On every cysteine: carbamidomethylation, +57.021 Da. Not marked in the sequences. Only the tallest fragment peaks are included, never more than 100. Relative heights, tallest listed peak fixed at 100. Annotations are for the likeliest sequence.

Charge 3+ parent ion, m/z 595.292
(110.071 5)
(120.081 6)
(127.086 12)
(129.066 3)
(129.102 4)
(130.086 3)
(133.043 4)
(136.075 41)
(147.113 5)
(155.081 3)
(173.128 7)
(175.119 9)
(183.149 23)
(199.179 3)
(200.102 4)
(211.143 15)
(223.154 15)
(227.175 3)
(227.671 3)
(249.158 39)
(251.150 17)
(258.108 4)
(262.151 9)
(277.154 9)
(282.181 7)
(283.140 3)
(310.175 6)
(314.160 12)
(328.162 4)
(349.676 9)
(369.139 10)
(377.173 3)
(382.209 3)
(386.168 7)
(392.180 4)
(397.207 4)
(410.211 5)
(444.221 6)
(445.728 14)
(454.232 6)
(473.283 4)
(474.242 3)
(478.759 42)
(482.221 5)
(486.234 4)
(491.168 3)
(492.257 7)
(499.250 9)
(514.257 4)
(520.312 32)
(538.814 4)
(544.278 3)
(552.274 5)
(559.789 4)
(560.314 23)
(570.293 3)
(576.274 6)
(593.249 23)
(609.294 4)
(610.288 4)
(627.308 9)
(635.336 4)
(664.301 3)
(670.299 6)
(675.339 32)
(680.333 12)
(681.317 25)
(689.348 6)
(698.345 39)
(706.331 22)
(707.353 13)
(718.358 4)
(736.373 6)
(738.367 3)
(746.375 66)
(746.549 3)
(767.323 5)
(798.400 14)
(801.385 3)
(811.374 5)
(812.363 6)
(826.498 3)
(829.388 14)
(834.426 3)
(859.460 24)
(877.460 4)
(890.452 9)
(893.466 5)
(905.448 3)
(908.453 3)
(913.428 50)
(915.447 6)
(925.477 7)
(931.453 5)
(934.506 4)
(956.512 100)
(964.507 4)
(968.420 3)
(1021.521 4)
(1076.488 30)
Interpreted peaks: 175.12 y1 +R | 473.28 y4 +QAV | 560.31 y5 +S | 675.34 y6 +D | 746.38 y7 +A | 859.46 y8 +L | 956.51 y9 +P | 478.76 y9 2+ | 552.27 y10 2+ +M[Oxidation] | 369.14 b3 +[Gln->pyro-Glu]-QEQ | 482.22 b4 +I | 681.32 b6 +QA | 593.25 b5-NH3 | 282.18 internal PLA | 397.21 internal PLAD | 499.25 internal EQIQ
Match: [Gln->pyro-Glu]-QEQIQAM[Oxidation]PLADSQAVR - almost certain, 99%
Chemical formula: C74H122N22O27S | Intensity explained: 35% | From protein: Plectin (PLEC, Q15149) | Residues: 1367-1382 | Measured neutral mass: 1782.854 Da
Further peaks fit a co-eluting peptide: IYDYDPLYK, charge 2, m/z 595.29; its peaks: 147.11 y1 | 277.15 b2 | 310.18 y2 | 392.18 b3 | 520.31 y4 | 635.34 y5 | 767.32 b6 | 798.40 y6 | 913.43 y7 | 1076.49 y8

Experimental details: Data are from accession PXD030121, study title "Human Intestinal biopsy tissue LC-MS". Organism: Homo sapiens. Sample conditions: material: colon biopsy tissue; clinical group: severe ulcerative colitis; treatment: none (no infliximab history). The enzyme used for digestion was trypsin. Fragmentation by HCD; spectra measured on Orbitrap Exploris 480.